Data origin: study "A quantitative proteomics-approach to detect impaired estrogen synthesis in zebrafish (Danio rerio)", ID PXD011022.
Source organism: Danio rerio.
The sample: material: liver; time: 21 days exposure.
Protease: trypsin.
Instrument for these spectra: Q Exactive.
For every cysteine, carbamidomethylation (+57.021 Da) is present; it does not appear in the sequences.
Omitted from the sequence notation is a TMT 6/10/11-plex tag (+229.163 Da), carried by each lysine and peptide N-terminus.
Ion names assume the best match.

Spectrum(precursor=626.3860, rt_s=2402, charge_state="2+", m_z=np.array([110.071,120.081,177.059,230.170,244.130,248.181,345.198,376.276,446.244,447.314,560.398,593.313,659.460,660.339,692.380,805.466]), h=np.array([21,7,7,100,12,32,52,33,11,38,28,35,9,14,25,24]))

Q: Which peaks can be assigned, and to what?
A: immonium F 120.081; tag ion 230.170; b1 345.198; y1 376.276; y2 447.314; y3 560.398; b3 593.313; y4 659.460; b4 692.380; b5 805.466

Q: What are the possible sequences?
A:
1. DFTVIAK (0.98)

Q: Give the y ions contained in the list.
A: y1, y2, y3 and y4.

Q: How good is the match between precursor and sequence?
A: The error is -5.2 ppm relative to the theoretical m/z of 626.3893.